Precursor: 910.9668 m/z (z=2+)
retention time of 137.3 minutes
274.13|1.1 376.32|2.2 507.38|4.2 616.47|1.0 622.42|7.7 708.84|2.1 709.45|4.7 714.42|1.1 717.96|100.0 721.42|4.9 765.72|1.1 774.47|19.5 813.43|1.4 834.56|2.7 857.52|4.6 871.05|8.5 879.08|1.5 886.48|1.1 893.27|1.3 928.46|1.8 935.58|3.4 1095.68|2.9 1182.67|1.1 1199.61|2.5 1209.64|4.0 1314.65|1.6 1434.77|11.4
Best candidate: SWLPQNC[Carbamidomethyl]TLVDMK[TMT6plex] (almost certain)
Mods: carbamidomethylation on C7 and a TMT 6/10/11-plex tag on K13
Precursor mass error: +1.5 ppm
Cleavages seen: 10 of 12
Source protein: Bifunctional phosphoribosylaminoimidazole carboxylase/phosphoribosylaminoimidazole succinocarboxamide synthetase (PAICS, P22234)
Organism: Homo sapiens
Peaks accounted for: 717.96 [y10 2+], 774.47 [y11 2+], 1434.77 [y10], 622.42 [y3], 721.42 [y4], 709.45 [b6-NH3], 507.38 [y2], 1209.64 [y8], 935.58 [y6], 1095.68 [y7], 834.56 [y5], 1199.61 [b10], 376.32 [y1], 708.84 [y10-H2O 2+], 1314.65 [b11], 886.48 [b7], 274.13 [b2], 1182.67 [b10-NH3]

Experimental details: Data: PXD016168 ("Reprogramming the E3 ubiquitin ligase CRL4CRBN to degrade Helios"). Source organism: Homo sapiens. The sample: run type: fraction series; strain: Jurkat; material: cells; health: T-cell acute lymphoblastic leukemia cell line; time: 4 hours; tmt channels: vehicle (DMSO) x3, ALV1 1 µM, ALV2 1 µM; fraction: 8. Proteolysis: trypsin. Fragmentation by CID; spectra measured on Orbitrap Fusion Lumos. The fragment scans are low resolution (about ±0.5 m/z).